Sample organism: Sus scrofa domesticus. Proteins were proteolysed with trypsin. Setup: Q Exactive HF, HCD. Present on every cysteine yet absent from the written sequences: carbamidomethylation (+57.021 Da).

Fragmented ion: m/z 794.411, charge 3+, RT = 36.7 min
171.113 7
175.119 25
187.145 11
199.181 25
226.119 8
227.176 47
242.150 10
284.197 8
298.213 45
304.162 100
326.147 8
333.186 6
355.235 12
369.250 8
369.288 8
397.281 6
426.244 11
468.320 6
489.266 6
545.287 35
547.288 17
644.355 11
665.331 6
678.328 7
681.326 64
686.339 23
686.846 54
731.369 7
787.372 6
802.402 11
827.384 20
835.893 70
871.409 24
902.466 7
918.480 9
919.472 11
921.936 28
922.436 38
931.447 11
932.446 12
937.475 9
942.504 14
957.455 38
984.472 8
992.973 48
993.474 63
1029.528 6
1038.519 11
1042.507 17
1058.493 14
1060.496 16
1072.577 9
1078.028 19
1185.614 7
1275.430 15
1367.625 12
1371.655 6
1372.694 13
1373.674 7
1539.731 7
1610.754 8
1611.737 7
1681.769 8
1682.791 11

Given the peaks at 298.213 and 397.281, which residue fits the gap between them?
For a gap of 99.068, the match is valine (V), with residue mass 99.068.

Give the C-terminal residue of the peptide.
Arginine, R.

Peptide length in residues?
22 residues.

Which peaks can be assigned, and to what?
175.119 = y1 +R | 304.162 = y2 +E | 665.331 = y5 +VFD | 681.326 = y11++ | 787.372 = y13++ +PD | 835.893 = y14++ +P | 871.409 = y15++ +A | 921.936 = y16++ +T | 957.455 = y17++ +A | 992.973 = y18++ +A | 1042.507 = y19++ +V | 1078.028 = y20++ +A | 227.176 = b2 +LL | 298.213 = b3 +A | 397.281 = b4 +V | 468.320 = b5 +A | 827.384 = y14-NH3++ | 199.181 = a2 | 369.288 = a4 | 171.113 = int(AV) | 242.150 = int(AVA) | 284.197 = int(LAV) | 355.235 = int(LAVA) | 922.436 = y16++ M+1 | 993.474 = y18++ M+1

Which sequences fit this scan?
LLAVAATAPPDAPNREEVFDER
ID confidence: firm
Probable second peptide in the scan: VSGPWEEADAEAVAR, charge 2, m/z 793.88; its peaks: 731.369 = y7 | 802.402 = y8 | 931.447 = y9 | 1060.496 = y10